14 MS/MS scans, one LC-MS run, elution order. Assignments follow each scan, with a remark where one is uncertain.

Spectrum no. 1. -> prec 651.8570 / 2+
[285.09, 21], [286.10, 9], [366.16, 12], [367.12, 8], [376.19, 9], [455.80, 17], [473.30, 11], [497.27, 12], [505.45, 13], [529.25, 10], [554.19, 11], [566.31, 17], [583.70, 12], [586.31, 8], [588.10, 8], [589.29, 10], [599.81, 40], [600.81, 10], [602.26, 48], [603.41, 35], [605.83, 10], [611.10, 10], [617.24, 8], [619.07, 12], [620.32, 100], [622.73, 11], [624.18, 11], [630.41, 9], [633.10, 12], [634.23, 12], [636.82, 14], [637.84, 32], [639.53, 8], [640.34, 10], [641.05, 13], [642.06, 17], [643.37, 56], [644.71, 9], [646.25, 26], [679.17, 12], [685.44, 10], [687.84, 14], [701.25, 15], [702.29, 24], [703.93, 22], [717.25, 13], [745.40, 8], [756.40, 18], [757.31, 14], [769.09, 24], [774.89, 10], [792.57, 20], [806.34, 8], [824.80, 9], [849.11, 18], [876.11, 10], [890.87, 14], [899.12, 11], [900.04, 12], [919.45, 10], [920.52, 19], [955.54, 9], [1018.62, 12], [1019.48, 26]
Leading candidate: HFVGM[+15.9949]LPEK[+229.1629]
Match probability: 0.98
Identified fragments: 376.19 y1, 505.45 y2, 602.26 y3, 919.45 y6, 1018.62 y7, 285.09 b2, 588.10 b5, 701.25 b6, 366.16 b3-18

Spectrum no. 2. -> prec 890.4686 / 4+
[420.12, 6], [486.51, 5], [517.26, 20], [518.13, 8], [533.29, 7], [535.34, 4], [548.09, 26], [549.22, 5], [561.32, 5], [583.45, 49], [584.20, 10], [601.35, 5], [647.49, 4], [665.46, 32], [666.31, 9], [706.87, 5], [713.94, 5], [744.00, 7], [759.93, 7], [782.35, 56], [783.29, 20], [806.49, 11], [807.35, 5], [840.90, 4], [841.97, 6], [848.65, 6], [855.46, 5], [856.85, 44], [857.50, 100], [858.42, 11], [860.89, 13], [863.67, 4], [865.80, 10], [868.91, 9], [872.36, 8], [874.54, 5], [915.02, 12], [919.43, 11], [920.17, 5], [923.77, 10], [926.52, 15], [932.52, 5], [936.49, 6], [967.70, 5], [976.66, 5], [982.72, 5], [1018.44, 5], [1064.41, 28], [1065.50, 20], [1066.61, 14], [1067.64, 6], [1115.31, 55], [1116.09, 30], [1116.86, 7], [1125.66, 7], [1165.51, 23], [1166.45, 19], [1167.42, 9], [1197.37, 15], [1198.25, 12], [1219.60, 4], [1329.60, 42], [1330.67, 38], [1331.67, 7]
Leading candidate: [+229.1629]-APQQQPPPQQPPPPQPPPQQPPPPPSYSPAR via the M+1 peak
Match probability: 0.90
Identified fragments: 874.54 y8, 1165.51 y11, 583.45 y11^2+, 647.49 y12^2+, 759.93 y14^2+, 856.85 y16^2+, 1115.31 y21^2+, 782.35 b5, 976.66 b7, 1329.60 b10, 665.46 b10^2+, 923.77 b15^2+, 1197.37 b20^2+, 783.29 b5 13C, 1166.45 y11 13C, 1330.67 b10 13C

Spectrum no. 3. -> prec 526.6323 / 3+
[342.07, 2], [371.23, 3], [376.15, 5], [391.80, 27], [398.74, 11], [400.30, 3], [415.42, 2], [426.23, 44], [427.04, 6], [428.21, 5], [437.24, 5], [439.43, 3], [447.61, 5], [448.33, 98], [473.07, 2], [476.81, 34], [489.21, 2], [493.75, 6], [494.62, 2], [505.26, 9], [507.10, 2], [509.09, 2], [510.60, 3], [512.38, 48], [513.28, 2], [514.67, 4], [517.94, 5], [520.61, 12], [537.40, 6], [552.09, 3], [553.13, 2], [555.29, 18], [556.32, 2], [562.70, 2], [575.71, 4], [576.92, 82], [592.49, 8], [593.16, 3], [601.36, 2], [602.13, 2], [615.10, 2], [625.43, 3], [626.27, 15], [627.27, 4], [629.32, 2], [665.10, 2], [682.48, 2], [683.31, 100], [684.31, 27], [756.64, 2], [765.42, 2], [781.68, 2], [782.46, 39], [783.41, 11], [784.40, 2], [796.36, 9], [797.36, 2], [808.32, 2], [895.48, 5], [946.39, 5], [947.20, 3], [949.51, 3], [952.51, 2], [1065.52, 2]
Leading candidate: [+229.1629]-GLPGEVLGAQ[+0.9840]PGPR
Match probability: 0.99
Identified fragments: 426.23 y4, 555.29 y5, 626.27 y6, 796.36 y8, 398.74 y8^2+, 400.30 b2, 782.46 b6, 391.80 b6^2+, 952.51 b8, 476.81 b8^2+, 512.38 b9^2+, 576.92 b10^2+, 625.43 b11^2+, 448.33 y9^2+ or b7^2+, 683.31 y7 or b5, 520.61 precursor-18^3+, 427.04 y4 13C, 556.32 y5 13C, 627.27 y6 13C, 783.41 b6 13C, 797.36 y8 13C

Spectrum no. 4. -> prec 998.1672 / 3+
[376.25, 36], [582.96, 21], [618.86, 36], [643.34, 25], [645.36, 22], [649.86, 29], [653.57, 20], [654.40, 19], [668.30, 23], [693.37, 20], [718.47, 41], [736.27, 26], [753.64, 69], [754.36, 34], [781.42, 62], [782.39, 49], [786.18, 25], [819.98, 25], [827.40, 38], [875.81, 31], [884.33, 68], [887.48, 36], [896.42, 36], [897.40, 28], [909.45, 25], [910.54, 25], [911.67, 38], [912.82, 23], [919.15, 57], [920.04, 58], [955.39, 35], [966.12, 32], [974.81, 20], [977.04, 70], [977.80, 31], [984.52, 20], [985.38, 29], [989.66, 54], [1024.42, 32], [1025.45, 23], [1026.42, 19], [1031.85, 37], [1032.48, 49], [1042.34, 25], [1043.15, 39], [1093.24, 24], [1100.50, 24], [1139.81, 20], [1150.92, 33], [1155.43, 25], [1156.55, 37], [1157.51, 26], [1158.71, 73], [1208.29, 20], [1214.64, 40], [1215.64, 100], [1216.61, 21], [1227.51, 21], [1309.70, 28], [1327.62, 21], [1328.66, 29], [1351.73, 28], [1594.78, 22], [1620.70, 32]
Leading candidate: [+229.1629]-DQLEAHIQ[+0.9840]AAQAM[+15.9949]LAMDTDETSK[+229.1629]
Match probability: 0.55
Runners-up: [+229.1629]-DQLEAHIQAAQAM[+15.9949]LAMDTDETSK[+229.1629] via the M+1 peak (0.15); [+229.1629]-DQ[+0.9840]LEAHIQAAQAM[+15.9949]LAMDTDETSK[+229.1629] (0.10)
Identified fragments (first sequence): 376.25 y1, 693.37 y4, 909.45 y6, 1024.42 y7, 1155.43 y8, 1139.81 y19^2+, 786.18 b5, 618.86 b9^2+, 718.47 b11^2+, 754.36 b12^2+, 827.40 b13^2+, 884.33 b14^2+, 985.38 b16^2+, 1042.34 b17^2+, 1093.24 b18^2+, 1150.92 b19^2+, 910.54 b15-18^2+, 1025.45 y7 13C

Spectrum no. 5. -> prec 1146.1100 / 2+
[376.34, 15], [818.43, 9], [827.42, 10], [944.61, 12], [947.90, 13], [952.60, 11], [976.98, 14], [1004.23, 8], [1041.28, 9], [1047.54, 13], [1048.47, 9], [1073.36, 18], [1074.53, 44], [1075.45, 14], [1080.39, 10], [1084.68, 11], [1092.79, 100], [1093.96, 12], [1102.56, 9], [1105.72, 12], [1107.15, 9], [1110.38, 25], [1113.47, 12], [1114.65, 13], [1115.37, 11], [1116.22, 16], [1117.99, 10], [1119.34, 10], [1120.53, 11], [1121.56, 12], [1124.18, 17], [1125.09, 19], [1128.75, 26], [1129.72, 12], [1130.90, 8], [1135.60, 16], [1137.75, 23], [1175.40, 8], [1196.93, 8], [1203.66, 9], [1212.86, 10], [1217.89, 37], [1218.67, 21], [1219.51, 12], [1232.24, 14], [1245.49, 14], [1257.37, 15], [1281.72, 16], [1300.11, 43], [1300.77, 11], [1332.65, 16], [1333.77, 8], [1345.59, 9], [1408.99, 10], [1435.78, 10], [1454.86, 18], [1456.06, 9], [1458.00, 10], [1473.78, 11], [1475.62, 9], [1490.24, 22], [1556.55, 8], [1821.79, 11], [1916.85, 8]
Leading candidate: [+229.1629]-AGINQNMDAVTEELQAK[+229.1629] via the M+1 peak
Match probability: 0.60
Runners-up: [+229.1629]-AGINQNMDAVTEELQ[+0.9840]AK[+229.1629] (0.10)
The 1 Da shift has two readings: isotope or deamidation.
Identified fragments (first sequence): 376.34 y1, 1047.54 y7, 1217.89 y9, 1332.65 y10, 827.42 b6, 1073.36 b8, 1473.78 b12, 1048.47 y7 13C, 1333.77 y10 13C

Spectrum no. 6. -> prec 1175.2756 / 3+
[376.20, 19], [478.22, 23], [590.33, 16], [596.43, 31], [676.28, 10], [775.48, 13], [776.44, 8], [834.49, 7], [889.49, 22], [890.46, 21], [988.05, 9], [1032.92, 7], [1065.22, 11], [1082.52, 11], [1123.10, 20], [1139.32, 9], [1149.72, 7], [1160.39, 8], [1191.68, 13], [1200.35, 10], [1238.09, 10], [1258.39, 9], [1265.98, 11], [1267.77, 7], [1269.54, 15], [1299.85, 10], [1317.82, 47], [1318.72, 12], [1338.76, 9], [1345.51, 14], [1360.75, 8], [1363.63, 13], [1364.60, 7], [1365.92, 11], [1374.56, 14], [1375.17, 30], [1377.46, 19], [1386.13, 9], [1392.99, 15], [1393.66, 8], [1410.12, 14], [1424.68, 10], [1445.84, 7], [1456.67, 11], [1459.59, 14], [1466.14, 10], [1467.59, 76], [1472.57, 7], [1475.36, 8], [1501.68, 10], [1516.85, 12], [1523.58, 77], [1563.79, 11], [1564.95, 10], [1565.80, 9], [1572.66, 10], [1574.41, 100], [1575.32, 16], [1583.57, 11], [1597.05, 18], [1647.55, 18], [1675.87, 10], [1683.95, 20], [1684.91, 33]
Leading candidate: [+229.1629]-TFPTVNPSTGEVIC[+57.0215]Q[+0.9840]VAEGDK[+229.1629]EDVDK[+229.1629]
Match probability: 0.90
Identified fragments: 376.20 y1, 590.33 y3, 834.49 y5, 1191.68 y6, 596.43 y6^2+, 1363.63 y8, 1563.79 y10, 1032.92 y14^2+, 1082.52 y15^2+, 1269.54 y19^2+, 1317.82 y20^2+, 1375.17 y21^2+, 1424.68 y22^2+, 1475.36 y23^2+, 1523.58 y24^2+, 1065.22 y25^3+, 478.22 b2, 676.28 b4, 775.48 b5, 889.49 b6, 1360.75 b11, 1572.66 b13, 1345.51 b21^2+, 1410.12 b22^2+, 1467.59 b23^2+, 1574.41 b25^2+, 776.44 b5 13C, 1364.60 y8 13C, 1564.95 y10 13C

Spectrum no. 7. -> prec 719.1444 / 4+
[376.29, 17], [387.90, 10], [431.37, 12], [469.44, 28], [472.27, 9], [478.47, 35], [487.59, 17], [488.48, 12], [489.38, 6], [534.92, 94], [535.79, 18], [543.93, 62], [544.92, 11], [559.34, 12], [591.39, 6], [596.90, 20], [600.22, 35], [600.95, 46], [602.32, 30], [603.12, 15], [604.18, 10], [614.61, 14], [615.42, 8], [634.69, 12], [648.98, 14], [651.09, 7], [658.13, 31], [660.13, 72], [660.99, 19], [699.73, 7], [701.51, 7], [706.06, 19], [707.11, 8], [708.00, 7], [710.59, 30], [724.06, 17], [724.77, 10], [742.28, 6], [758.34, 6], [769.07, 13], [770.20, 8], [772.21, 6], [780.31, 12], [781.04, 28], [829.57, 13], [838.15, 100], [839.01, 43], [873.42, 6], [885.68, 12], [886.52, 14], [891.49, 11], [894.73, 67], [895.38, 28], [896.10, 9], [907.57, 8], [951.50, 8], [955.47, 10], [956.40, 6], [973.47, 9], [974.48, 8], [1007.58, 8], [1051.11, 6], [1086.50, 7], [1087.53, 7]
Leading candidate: [+229.1629]-EISPDTTLLDLQN[+0.9840]NDISELRK[+229.1629]
Match probability: 0.70
Runners-up: [+229.1629]-EISPDTTLLDLQNN[+0.9840]DISELRK[+229.1629] (0.20); [+229.1629]-EISPDTTLLDLQ[+0.9840]NNDISELRK[+229.1629] (0.10)
The doubt is over which residue is modified.
Identified fragments (first sequence): 376.29 y1, 387.90 y4^2+, 431.37 y5^2+, 602.32 y8^2+, 660.13 y9^2+, 724.06 y10^2+, 780.31 y11^2+, 838.15 y12^2+, 894.73 y13^2+, 596.90 y13^3+, 951.50 y14^2+, 634.69 y14^3+, 472.27 b2, 559.34 b3, 973.47 b7, 1086.50 b8, 658.13 b10^2+, 955.47 b7-18, 648.98 b10-18^2+, 956.40 b7-18 13C

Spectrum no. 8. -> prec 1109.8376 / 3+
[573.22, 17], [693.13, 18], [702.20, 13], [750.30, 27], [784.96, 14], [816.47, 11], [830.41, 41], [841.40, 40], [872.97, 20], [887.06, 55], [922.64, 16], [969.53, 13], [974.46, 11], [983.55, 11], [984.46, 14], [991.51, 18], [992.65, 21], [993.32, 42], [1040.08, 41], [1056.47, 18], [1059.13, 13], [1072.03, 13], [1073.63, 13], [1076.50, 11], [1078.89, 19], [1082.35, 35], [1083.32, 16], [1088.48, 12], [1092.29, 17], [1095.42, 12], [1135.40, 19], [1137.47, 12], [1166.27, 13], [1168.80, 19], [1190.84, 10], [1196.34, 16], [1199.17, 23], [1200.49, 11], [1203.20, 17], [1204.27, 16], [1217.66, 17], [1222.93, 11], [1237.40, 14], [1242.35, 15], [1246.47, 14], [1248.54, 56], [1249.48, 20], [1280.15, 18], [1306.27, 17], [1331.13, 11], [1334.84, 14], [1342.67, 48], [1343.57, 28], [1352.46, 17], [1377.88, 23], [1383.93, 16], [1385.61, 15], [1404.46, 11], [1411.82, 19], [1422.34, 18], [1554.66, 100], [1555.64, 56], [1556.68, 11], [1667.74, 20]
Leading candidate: [+229.1629]-DIDEC[+57.0215]ESGIHNC[+57.0215]LPDFIC[+57.0215]QNTLGSFR via the M+1 peak
Match probability: 0.80
Identified fragments: 1082.35 y9, 1342.67 y11, 1554.66 y13, 1667.74 y14, 1040.08 y17^2+, 1168.80 y20^2+, 1377.88 y23^2+, 573.22 b3, 702.20 b4, 991.51 b6, 1135.40 b8, 1248.54 b9, 1385.61 b10, 830.41 b12^2+, 887.06 b13^2+, 993.32 b15^2+, 1203.20 b18^2+, 750.30 b11^2+ or y19^3+, 1083.32 y9 13C, 1249.48 b9 13C, 1343.57 y11 13C, 1555.64 y13 13C

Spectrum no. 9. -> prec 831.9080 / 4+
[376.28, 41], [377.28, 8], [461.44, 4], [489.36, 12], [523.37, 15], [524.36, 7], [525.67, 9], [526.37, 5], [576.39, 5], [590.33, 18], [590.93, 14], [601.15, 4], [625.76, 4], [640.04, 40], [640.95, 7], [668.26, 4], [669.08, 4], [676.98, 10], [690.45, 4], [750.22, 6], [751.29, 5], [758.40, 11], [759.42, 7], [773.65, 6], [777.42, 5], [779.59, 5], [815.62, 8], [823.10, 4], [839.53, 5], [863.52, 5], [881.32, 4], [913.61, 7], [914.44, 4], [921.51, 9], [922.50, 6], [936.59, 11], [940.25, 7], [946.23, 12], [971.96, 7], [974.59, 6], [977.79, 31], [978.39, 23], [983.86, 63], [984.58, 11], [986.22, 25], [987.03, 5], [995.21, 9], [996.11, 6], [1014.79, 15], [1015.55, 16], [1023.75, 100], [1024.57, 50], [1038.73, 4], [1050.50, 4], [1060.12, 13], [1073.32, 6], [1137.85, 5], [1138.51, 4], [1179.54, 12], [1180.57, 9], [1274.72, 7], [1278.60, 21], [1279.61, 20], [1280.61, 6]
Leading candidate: [+229.1629]-LAEGSAYEEVPTSMMYSENDISNSIK[+229.1629] via the M+1 peak
Match probability: 0.75
Runners-up: [+229.1629]-LAEGSAYEEVPTSMMYSEN[+0.9840]DISNSIK[+229.1629] (0.10)
The 1 Da shift has two readings: isotope or deamidation.
Identified fragments (first sequence): 376.28 y1, 489.36 y2, 576.39 y3, 690.45 y4, 777.42 y5, 1023.75 y16^2+, 758.40 b6, 921.51 b7, 1050.50 b8, 1179.54 b9, 590.33 b9^2+, 1278.60 b10, 640.04 b10^2+, 913.61 b15^2+, 995.21 b16^2+, 986.22 b16-18^2+, 377.28 y1 13C, 922.50 b7 13C, 1180.57 b9 13C, 1279.61 b10 13C

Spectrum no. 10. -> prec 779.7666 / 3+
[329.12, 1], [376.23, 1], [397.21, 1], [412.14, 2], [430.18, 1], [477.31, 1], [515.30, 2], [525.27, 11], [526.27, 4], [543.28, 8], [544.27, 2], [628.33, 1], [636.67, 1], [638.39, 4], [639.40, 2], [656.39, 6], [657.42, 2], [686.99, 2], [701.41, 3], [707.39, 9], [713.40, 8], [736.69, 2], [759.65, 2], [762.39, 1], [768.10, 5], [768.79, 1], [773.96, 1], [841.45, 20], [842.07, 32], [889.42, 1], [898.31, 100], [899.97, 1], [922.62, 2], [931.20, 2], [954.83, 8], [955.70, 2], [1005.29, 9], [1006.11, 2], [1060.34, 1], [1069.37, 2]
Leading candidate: AEQTILPLVDEALQHTTTK[+229.1629]
Match probability: 0.99
Identified fragments: 686.99 y10^2+, 841.45 y13^2+, 898.31 y14^2+, 954.83 y15^2+, 1005.29 y16^2+, 713.40 y17^3+, 543.28 b5, 656.39 b6, 707.39 y17-18^3+, 525.27 b5-18, 638.39 b6-18, 544.27 b5 13C, 639.40 b6-18 13C, 657.42 b6 13C

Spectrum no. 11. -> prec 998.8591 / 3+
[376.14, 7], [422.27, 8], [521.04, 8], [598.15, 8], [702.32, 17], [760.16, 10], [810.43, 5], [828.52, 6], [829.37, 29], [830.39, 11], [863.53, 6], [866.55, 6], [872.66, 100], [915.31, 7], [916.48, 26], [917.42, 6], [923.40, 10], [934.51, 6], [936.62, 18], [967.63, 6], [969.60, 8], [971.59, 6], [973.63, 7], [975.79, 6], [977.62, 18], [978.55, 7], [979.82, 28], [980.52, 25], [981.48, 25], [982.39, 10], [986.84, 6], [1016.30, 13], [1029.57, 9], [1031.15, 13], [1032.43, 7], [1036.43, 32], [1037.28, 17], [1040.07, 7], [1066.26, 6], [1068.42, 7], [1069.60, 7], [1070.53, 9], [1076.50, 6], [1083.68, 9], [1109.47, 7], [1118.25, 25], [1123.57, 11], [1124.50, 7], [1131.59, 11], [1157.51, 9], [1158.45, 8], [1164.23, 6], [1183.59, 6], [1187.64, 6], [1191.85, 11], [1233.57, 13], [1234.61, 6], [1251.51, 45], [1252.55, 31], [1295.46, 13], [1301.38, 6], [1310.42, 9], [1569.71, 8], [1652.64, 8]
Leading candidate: NEQQLFYISQPGSSVVTSLSPGEAVK[+229.1629]
Match probability: 0.90
Identified fragments: 376.14 y1, 829.37 y6, 916.48 y7, 1029.57 y8, 872.66 y16^2+, 936.62 y17^2+, 979.82 y18^2+, 1118.25 y20^2+, 1191.85 y21^2+, 760.16 b6, 923.40 b7, 1036.43 b8, 1123.57 b9, 1251.51 b10, 1040.07 b19^2+, 1083.68 b20^2+, 1310.42 b25^2+, 863.53 y16-18^2+, 1233.57 b10-18, 1031.15 b19-18^2+, 830.39 y6 13C, 917.42 y7 13C, 1037.28 b8 13C, 1124.50 b9 13C, 1234.61 b10-18 13C, 1252.55 b10 13C

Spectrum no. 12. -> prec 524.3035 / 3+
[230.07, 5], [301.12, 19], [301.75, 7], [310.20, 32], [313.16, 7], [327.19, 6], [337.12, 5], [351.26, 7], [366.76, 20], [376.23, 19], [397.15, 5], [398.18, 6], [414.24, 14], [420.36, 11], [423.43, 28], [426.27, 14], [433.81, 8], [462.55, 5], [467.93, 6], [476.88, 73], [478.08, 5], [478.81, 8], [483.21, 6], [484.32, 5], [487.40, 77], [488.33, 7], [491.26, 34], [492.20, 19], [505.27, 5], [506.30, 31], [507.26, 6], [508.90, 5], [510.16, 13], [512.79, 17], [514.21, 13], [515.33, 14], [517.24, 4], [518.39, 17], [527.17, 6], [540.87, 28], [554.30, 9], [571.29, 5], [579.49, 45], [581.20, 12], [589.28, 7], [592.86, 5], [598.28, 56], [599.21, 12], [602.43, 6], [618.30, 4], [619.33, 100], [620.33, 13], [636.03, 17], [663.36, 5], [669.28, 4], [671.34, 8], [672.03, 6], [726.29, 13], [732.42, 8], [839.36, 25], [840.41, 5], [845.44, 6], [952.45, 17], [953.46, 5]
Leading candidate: DNALLAQLIQDK[+229.1629]
Match probability: 0.99
Identified fragments: 376.23 y1, 491.26 y2, 619.33 y3, 310.20 y3^2+, 732.42 y4, 366.76 y4^2+, 845.44 y5, 423.43 y5^2+, 487.40 y6^2+, 579.49 y8^2+, 636.03 y9^2+, 671.34 y10^2+, 230.07 b2, 301.12 b3, 414.24 b4, 527.17 b5, 726.29 b7, 839.36 b8, 420.36 b8^2+, 952.45 b9, 476.88 b9^2+, 540.87 b10^2+, 397.15 b4-17, 510.16 b5-17, 589.28 b11-18^2+, 598.28 b6 or b11^2+, 518.39 precursor-18^3+, 620.33 y3 13C, 840.41 b8 13C, 953.46 b9 13C

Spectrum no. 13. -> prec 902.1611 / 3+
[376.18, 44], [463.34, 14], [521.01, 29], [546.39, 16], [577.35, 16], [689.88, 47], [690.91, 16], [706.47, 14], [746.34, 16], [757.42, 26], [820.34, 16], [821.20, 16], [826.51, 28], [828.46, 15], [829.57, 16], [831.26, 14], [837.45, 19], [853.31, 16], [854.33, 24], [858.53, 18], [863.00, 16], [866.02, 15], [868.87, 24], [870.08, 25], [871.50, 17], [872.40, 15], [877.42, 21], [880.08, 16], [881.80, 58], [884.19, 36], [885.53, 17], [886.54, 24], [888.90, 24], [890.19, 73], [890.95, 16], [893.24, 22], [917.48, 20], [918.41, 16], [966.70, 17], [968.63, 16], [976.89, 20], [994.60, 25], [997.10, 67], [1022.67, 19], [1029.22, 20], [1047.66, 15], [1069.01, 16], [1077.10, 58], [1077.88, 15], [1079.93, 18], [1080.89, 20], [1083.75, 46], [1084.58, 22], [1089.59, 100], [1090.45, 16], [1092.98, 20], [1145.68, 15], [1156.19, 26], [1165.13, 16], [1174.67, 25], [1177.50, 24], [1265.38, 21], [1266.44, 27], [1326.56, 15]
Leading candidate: INEGIGQGDLSELPELHALTAGLK[+229.1629]
Match probability: 0.99
Identified fragments: 376.18 y1, 546.39 y3, 831.26 y6, 689.88 y11^2+, 746.34 y12^2+, 854.33 y14^2+, 968.63 y16^2+, 997.10 y17^2+, 1089.59 y19^2+, 1174.67 y21^2+, 826.51 y22^3+, 884.19 b9, 1326.56 b13, 1079.93 b21^2+, 1165.13 b23^2+, 1156.19 b23-18^2+

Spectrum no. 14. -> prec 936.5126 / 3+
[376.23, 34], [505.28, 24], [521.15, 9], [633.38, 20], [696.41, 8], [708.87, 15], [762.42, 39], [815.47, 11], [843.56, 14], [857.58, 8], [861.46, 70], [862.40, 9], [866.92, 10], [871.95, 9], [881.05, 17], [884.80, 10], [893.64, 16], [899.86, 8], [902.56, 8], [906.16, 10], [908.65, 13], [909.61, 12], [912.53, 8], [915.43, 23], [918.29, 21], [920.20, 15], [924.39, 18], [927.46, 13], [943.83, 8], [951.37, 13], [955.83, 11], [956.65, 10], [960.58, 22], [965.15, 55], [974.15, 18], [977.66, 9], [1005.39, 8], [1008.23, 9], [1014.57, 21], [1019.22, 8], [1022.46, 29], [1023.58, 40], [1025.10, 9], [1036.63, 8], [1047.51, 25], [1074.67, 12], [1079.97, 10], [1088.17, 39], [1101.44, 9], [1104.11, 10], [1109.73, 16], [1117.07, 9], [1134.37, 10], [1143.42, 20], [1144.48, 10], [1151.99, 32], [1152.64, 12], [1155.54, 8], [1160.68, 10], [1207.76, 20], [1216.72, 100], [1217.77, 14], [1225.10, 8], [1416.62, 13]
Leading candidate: AVDHINSTIAPALISSGLSVVEQEK[+229.1629]
Match probability: 0.99
Identified fragments: 376.23 y1, 505.28 y2, 633.38 y3, 762.42 y4, 861.46 y5, 960.58 y6, 1047.51 y7, 1160.68 y8, 696.41 y11^2+, 893.64 y15^2+, 951.37 b9, 1022.46 b10, 1416.62 b14, 708.87 b14^2+, 881.05 b18^2+, 924.39 b19^2+, 974.15 b20^2+, 1023.58 b21^2+, 1088.17 b22^2+, 1151.99 b23^2+, 1216.72 b24^2+, 1005.39 b10-17, 1101.44 b11-18, 815.47 b17-18^2+, 871.95 b18-18^2+, 915.43 b19-18^2+, 965.15 b20-18^2+, 1014.57 b21-18^2+, 1207.76 b24-18^2+, 862.40 y5 13C

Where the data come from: Organism(s): Homo sapiens. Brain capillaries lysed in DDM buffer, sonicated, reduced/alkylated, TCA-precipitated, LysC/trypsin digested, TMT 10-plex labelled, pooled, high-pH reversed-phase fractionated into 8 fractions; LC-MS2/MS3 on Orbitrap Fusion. Proteolytic enzyme: trypsin. Recorded with CID fragmentation (instrument: Orbitrap Fusion). Expect fragment mass errors of up to 0.5 m/z.